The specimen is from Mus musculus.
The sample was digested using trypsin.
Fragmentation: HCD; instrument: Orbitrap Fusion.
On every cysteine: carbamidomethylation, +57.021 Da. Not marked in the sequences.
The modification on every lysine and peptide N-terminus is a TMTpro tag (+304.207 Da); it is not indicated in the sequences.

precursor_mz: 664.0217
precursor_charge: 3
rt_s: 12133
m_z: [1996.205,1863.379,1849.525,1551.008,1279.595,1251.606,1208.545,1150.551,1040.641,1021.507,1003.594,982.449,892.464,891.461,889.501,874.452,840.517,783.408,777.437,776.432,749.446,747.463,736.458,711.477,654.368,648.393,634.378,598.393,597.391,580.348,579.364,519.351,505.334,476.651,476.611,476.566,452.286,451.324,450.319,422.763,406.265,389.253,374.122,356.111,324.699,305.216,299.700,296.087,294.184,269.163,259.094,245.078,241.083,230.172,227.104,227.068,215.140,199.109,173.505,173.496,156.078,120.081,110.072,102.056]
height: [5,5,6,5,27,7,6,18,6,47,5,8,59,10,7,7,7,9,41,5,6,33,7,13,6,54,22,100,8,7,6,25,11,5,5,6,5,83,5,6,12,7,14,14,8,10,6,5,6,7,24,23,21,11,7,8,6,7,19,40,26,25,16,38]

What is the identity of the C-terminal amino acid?
K (lysine).

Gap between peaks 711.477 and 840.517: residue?
Taking the difference yields 129.040, in agreement with glutamate (E), residue mass 129.043.

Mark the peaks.
y1 +K: 451.324
y2 +F: 598.393
y2 2+: 299.700
y3 +L: 711.477
y4 +E: 840.517
b1 +T: 406.265
b2 +L: 519.351
b3 +E: 648.393
b4 +E: 777.437
b5 +D: 892.464
b6 +E: 1021.507
b7 +E: 1150.551
b8 +E: 1279.595
b5-H2O: 874.452
a4: 749.446
a8: 1251.606
int(ED-H2O): 227.068
int(EE-H2O): 241.083
int(ED): 245.078
int(EE): 259.094
int(EED-H2O): 356.111
int(EED): 374.122
imm. E: 102.056
imm. F: 120.081
tag ion: 305.216

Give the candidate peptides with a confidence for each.
TLEEDEEELFK, 99%
Another precursor seems to contribute: FAMEPEEFDSDTLR (3+), giving y3 389.253, b3 654.368, b4 783.408, y8 982.449, y10 1208.545